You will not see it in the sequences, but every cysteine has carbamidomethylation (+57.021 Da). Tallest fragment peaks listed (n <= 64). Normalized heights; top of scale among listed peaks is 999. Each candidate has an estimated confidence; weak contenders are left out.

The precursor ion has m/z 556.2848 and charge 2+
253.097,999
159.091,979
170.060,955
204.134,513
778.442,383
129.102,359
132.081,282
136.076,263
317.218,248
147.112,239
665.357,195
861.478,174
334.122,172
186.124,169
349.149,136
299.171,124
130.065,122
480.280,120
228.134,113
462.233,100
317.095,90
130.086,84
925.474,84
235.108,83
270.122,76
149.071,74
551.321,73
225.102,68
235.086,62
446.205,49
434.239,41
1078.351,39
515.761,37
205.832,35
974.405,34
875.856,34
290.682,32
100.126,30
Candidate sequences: {"WM[Oxidation]LNAYLGK": 0.99}
PTMs: oxidation on M2; Formula: C52H78N12O13S; Calculated monoisotopic mass: 1110.5532 Da; Explained intensity: 62%; Measured neutral mass: 1110.555 Da; Order not shown by the fragments: none
Identified fragments:
253.097,999 = unknown
159.091,979 = W immonium
170.060,955 = unknown
204.134,513 = y2
778.442,383 = y7
129.102,359 = y1-H2O
132.081,282 = unknown
136.076,263 = Y immonium
317.218,248 = y3
147.112,239 = y1
665.357,195 = y6
861.478,174 = y8-CH4SO
334.122,172 = b2
186.124,169 = y2-H2O
349.149,136 = NAY internal
299.171,124 = LNA internal
130.065,122 = unknown
480.280,120 = y4
228.134,113 = LN internal
462.233,100 = LNAY internal
317.095,90 = unknown
130.086,84 = y1-NH3
925.474,84 = y8
235.108,83 = AY internal
270.122,76 = b2-CH4SO
149.071,74 = unknown
551.321,73 = y5
225.102,68 = unknown
235.086,62 = unknown
446.205,49 = M[Oxidation]LNA internal
434.239,41 = unknown
1078.351,39 = unknown
515.761,37 = unknown
205.832,35 = unknown
974.405,34 = unknown
875.856,34 = unknown
290.682,32 = unknown
100.126,30 = unknown

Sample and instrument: The protein sample was treated with trypsin for digestion. Mass spectrometer used: Q Exactive. Fragments with a clear isotope pattern were recalculated as singly charged ions.